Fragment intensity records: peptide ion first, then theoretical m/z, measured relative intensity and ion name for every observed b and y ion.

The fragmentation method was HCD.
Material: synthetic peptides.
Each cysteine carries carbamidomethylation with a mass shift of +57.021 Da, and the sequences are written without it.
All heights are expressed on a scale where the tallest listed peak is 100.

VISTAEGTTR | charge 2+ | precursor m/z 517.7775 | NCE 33
175.119	2	y1
213.160	14	b2
300.192	2	b3
434.236	11	y4
563.278	11	y5
634.315	13	y6
735.363	12	y7
822.395	100	y8
935.479	5	y9

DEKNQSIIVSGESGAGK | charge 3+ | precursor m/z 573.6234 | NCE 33
147.113	6	y1
204.134	10	y2
245.077	5	b2
275.171	9	y3
308.140	1	b5++
332.193	13	y4
346.664	3	y8++
351.656	12	b6++
373.172	3	b3
396.198	2	y9++
408.198	4	b7++
419.225	28	y5
487.215	4	b4
548.267	8	y6
605.289	45	y7
615.273	10	b5
692.321	100	y8
694.339	4	b13++
702.305	24	b6
791.389	60	y9
815.389	36	b7
904.473	25	y10
928.473	16	b8
1017.557	1	y11

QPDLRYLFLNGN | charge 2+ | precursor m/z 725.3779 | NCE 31
133.061	88	y1
190.082	100	y2
304.125	80	y3
564.278	20	y5
659.351	44	b11++
886.478	36	b7
996.526	24	y8
1033.547	52	b8
1109.610	40	y9
1146.631	76	b9
1224.637	52	y10

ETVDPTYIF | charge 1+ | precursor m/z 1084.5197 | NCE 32
231.098	34	b2
279.170	24	y2
445.193	93	b4
640.334	100	y5
643.293	35	b6
806.357	99	b7
919.441	35	b8

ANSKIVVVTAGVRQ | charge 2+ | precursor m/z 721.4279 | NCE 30
147.076	6	y1
186.087	9	b2
273.119	8	b3
303.178	3	y2
401.214	11	b4
459.267	10	y4
514.298	44	b5
530.305	10	y5
570.343	1	b12++
585.372	13	y11++
613.367	23	b6
628.888	8	y12++
631.352	29	y6
648.393	5	b13++
685.909	4	y13++
712.435	20	b7
730.421	46	y7
811.504	7	b8
829.489	61	y8
912.551	2	b9
928.557	100	y9
983.588	1	b10
1041.641	56	y10
1169.736	4	y11
1256.769	3	y12

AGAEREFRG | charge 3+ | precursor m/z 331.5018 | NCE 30
129.066	11	b2
232.140	4	y2
332.680	13	y5++
379.209	16	y3
397.201	4	y6++
432.720	31	y7++
461.230	100	y8++
508.251	9	y4

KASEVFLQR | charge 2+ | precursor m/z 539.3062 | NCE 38
175.119	32	y1
200.139	12	b2
287.171	2	b3
303.178	8	y2
388.221	1	b7++
416.214	1	b4
416.262	12	y3
515.282	2	b5
563.330	37	y4
662.398	39	y5
775.435	1	b7
791.441	20	y6
878.473	100	y7
949.510	94	y8

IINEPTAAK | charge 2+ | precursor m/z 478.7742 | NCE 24
147.113	2	y1
218.150	1	y2
227.175	29	b2
341.218	5	b3
365.690	2	y7++
422.232	6	y8++
470.261	7	b4
487.287	19	y5
616.330	8	y6
730.373	100	y7
843.457	13	y8

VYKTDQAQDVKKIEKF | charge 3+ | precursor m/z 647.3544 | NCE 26
263.139	25	b2
446.287	25	y7++
724.891	12	y12++
775.415	100	y13++
839.462	100	y14++
920.994	25	y15++

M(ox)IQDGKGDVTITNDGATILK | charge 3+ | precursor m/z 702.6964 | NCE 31
147.113	23	y1
187.144	21	y3++
260.197	19	y2
261.127	24	b2
373.281	9	y3
389.185	12	b3
431.192	11	b8++
474.329	13	y4
480.726	4	b9++
504.212	3	b4
531.250	17	b10++
602.387	36	y6
717.414	26	y7
831.457	52	y8
859.452	5	y17++
861.377	21	b8
923.481	10	y18++
932.505	100	y9
960.445	13	b9
980.488	3	b19++
1045.589	23	y10
1061.493	25	b10
1146.636	14	y11

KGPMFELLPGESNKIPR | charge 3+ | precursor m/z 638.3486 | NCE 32
175.119	4	y1
186.124	1	b2
272.172	20	y2
314.200	2	y5++
345.668	3	b6++
357.716	7	y6++
385.256	11	y3
402.210	1	b7++
414.217	3	b4
422.238	3	y7++
450.749	5	y8++
499.275	100	y9++
513.351	6	y4
555.817	5	y10++
561.285	5	b5
627.394	7	y5
676.880	2	y12++
690.328	17	b6
714.426	13	y6
750.414	2	y13++
803.412	31	b7
843.468	4	y7
892.972	2	y16++
900.490	13	y8
916.496	22	b8
997.543	43	y9
1110.627	2	y10
1199.613	1	b11

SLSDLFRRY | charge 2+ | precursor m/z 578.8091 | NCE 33
182.081	8	y1
201.123	32	b2
288.155	5	b3
338.182	5	y2
377.722	100	y5++
403.182	5	b4
435.235	8	y6++
478.751	8	y7++
488.272	24	b8++
516.266	3	b5
535.293	5	y8++
819.436	3	b7
956.495	5	y7